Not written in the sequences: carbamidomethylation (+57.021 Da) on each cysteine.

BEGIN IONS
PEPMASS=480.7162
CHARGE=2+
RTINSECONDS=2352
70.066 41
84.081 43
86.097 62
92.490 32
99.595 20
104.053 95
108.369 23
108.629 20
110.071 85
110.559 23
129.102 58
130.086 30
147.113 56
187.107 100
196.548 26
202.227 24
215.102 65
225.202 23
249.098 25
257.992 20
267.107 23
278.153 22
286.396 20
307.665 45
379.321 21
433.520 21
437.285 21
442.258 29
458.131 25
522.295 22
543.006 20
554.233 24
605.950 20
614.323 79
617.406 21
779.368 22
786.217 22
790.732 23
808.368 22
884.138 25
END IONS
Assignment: (ac)-SHWTEMK, 99%
Modifications: acetylation on the N-terminus | Molecular formula: C42H61N11O13S | Calculated monoisotopic mass: 959.4171 Da | Precursor mass error: +0.8 ppm | Matched intensity: 33% | Cleavages seen: 4 of 6 | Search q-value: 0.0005 | Organism: Sparus aurata | Precursor neutral mass: 959.418 Da
Ions assigned:
- 147.113: y1
- 278.153: y2
- 267.107: b2
- 554.233: b4
- 129.102: y1-18
- 130.086: y1-17
- 249.098: b2-18
- 84.081: imm(K-17)
- 104.053: imm(M)
- 110.071: imm(H)

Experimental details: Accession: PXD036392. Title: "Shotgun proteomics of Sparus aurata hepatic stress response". The origin of the sample is Sparus aurata. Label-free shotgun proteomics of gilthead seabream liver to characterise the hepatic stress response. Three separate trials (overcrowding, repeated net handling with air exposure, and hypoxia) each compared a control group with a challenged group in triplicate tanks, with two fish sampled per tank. Sample details: material: liver; trial: hypoxia; time: 48 h. The protease here was trypsin. Measured on Q Exactive.